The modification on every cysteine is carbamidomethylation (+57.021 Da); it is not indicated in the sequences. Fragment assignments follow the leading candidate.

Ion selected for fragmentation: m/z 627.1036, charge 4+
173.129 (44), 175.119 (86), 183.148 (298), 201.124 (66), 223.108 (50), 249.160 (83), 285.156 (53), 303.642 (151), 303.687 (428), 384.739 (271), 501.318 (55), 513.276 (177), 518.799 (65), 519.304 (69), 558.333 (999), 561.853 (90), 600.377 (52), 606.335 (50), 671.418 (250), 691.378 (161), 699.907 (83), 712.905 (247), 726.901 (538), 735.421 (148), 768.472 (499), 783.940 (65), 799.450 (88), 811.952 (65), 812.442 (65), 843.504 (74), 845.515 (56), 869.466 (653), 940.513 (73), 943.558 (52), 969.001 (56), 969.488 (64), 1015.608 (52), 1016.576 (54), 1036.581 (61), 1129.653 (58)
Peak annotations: 175.119 [y1 +R]; 501.318 [y4 +QVV]; 558.333 [y5 +G]; 671.418 [y6 +I]; 768.472 [y7 +P]; 384.739 [y7 2+]; 513.276 [b4]; 940.513 [b9]; 606.335 [b11 2+ +RD]; 691.378 [b13 2+ +VA]; 726.901 [b14 2+ +A]; 811.952 [b16 2+ +LG]; 869.466 [b17 2+ +D]; 1036.581 [y10-NH3]; 518.799 [y10-NH3 2+]; 285.156 [internal GQV]; 519.304 [y10-NH3 2+ iso1]
Candidates:
1) RLQDIASGVRDVAALGDPIGQVVR | 90%
Theoretical neutral mass: 2504.3823 Da
Precursor mass error: +1.2 ppm
Share of listed intensity explained: 63%
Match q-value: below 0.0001
Source protein: Gamma-glutamyl phosphate reductase (proA, Q8DVM9)
Protein positions: 74-97
Measured neutral mass: 2504.385 Da
Order not fixed by the main ion series: R1-D4, I5-V9, R10-D11, V12-A13, L15-G16, Q21-V23

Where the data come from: Taxonomy: Streptococcus mutans serotype C. Sample conditions: material: cytoplasmic membrane; medium: Terleckyj defined medium; genotype: wild type. The proteins had been digested by trypsin. Instrument used: Q Exactive HF.